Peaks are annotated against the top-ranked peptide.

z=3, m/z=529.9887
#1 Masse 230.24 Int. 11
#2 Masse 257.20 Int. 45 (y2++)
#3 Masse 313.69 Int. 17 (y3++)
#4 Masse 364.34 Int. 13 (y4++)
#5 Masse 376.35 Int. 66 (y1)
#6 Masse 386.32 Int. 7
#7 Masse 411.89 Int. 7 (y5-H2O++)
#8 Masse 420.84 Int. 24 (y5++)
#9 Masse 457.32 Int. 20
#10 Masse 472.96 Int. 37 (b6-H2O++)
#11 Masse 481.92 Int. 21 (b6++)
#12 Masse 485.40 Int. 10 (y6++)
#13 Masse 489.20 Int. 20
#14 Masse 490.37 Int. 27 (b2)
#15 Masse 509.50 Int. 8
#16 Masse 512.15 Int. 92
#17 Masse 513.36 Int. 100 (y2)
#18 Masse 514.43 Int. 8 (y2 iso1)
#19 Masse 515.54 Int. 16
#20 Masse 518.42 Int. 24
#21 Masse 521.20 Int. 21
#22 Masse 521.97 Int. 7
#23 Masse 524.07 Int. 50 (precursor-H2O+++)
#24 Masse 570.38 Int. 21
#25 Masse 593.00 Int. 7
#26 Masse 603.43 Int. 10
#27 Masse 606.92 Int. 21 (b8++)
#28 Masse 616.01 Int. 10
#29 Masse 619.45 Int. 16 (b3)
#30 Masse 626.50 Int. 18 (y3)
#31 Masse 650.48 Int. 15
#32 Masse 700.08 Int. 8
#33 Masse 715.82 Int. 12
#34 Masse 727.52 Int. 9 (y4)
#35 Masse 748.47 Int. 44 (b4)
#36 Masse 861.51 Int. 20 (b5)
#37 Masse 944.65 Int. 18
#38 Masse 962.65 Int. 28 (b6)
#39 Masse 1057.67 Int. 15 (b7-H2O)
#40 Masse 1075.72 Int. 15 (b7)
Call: (tmt)-IFEELTLHK(tmt)
Probability: 99%
Close rivals: n/a
Formula: C69[13C]8H124N14[15N]2O19 | Calculated mass: 1586.9438 Da | Precursor mass error: +0.3 ppm | Bond coverage: 7 of 8 | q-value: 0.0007 | Protein's organism: Homo sapiens

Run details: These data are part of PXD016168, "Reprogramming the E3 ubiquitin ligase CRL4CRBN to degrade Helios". The specimen is from Homo sapiens. Conditions of this sample: run type: fraction series; strain: Jurkat; material: cells; health: T-cell acute lymphoblastic leukemia cell line; time: 4 hours; tmt channels: vehicle (DMSO) x3, ALV1 1 µM, ALV2 1 µM; fraction: 14. Proteolysis: trypsin. MS2 spectra: CID, acquired on Orbitrap Fusion Lumos. Fragment masses are of low resolution, good to about 0.5 m/z.